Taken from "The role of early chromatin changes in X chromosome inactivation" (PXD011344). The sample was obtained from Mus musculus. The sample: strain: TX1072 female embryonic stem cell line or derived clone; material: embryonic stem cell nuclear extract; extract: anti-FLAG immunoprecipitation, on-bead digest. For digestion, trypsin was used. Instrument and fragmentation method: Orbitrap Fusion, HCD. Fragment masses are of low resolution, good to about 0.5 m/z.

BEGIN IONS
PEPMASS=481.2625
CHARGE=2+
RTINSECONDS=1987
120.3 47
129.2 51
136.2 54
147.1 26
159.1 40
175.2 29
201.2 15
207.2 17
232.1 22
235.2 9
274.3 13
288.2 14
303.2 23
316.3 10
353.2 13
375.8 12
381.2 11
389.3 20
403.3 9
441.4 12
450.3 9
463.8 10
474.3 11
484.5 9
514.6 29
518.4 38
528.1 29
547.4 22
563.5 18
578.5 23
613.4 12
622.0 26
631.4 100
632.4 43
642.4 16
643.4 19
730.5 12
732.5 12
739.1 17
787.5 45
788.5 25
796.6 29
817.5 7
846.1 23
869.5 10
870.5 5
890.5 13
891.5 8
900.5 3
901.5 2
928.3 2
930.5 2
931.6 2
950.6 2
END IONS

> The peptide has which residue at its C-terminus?
Arginine, symbol R.

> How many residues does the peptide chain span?
Residue count: 9.

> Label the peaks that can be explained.
147.1 [a2], 175.2 [y1 or b2], 232.1 [b3], 288.2 [y2], 303.2 [a4], 316.3 [y5^2], 389.3 [y3], 518.4 [y4], 613.4 [y5-18], 631.4 [y5], 632.4 [y5 13C], 730.5 [y6], 787.5 [y7], 788.5 [y7 13C], 890.5 [y8], 891.5 [y8 13C]

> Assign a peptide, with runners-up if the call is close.
ACGVLETIR
Chance of being right: 99%

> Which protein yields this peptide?
Unconventional myosin-Va (Myo5a, Q99104), residues 683 to 691; number of other genes with the same peptide: 2.

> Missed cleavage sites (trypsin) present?
Missed sites: 0.

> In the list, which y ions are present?
y2, y3, y4, y5, y6, y7 and y8.

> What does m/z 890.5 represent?
The ion y8 accounts for m/z 890.5: the last 8 residues (CGVLETIR), charge 1+.